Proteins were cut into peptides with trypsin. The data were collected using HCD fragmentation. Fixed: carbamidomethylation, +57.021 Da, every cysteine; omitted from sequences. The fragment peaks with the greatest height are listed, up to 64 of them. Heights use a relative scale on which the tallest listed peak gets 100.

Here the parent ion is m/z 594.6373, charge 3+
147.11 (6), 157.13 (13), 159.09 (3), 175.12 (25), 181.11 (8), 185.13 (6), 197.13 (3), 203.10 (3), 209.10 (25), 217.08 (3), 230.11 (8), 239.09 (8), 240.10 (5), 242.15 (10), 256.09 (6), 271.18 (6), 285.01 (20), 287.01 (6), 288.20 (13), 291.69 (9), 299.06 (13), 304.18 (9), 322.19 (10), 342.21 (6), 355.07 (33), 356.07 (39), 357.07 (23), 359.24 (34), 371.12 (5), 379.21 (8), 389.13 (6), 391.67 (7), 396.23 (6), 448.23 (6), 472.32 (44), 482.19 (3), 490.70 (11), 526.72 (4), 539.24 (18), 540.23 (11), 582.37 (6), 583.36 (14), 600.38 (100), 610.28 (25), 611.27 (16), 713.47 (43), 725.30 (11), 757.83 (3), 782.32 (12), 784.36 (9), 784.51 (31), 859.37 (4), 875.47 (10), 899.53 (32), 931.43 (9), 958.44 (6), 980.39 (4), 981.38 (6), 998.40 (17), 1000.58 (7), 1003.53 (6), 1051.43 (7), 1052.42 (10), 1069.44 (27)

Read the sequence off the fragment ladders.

Precursor m/z 594.6373, charge 3+, neutral mass 1780.890 Da.

Starting from water plus a proton (19.018), the y series reads from the C-terminus:
y1 175.12: +156.10 = R
y2 288.20: +113.08 = L/I
y3 359.24: +71.04 = A
y4 472.32: +113.08 = L/I
y5 600.38: +128.06 = Q
y6 713.47: +113.09 = L/I
y7 784.51: +71.04 = A
y8 899.53: +115.02 = D
y9 1000.58: +101.05 = T
Between the last y ion and the whole peptide (MH+): 781.32 = an unread stretch

The b series is read from the N-terminus and starts from a proton (1.007):
b2 209.10: +208.09 = a gap (could be A + H, in either order)
b3 322.19: +113.09 = L/I
b4 379.21: +57.02 = G
b5 539.24: +160.03 = C(+57.02)
b6 610.28: +71.04 = A
b7 725.30: +115.02 = a mass that would fit D
b8 782.32: +57.02 = G
b10 998.40: +216.08 = a gap (could be D + T, or E + S, in either order)
b11 1069.44: +71.04 = A

These singly charged ions give only part of the sequence: <gap 208.09>LGCA<gap 115.02>GTDALQLALR. L = Leu or Ile.

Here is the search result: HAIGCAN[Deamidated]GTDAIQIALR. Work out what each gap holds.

208.09 Da is HA, whose residues add up to 208.096.
115.02 Da is N[Deamidated], whose residues add up to 115.027.
Peptide mass: 1780.889 Da (calculated).

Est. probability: 0.98
Assignments: 157.13 is internal AI-CO; 175.12 is y1; 181.11 is a2; 185.13 is internal AI; 209.10 is b2; 217.08 is internal TD; 242.15 is internal IQ; 271.18 is y2-NH3; 288.20 is y2; 304.18 is b3-H2O; 322.19 is b3; 342.21 is y3-NH3; 359.24 is y3; 379.21 is b4; 389.13 is internal N[Deamidated]GTD; 391.67 is b8 2+; 472.32 is y4; 490.70 is b10-H2O 2+; 539.24 is b5; 583.36 is y5-NH3; 600.38 is y5; 610.28 is b6; 713.47 is y6; 725.30 is b7; 782.32 is b8; 784.51 is y7; 899.53 is y8; 980.39 is b10-H2O; 981.38 is b10-NH3; 998.40 is b10; 1000.58 is y9; 1051.43 is b11-H2O; 1069.44 is b11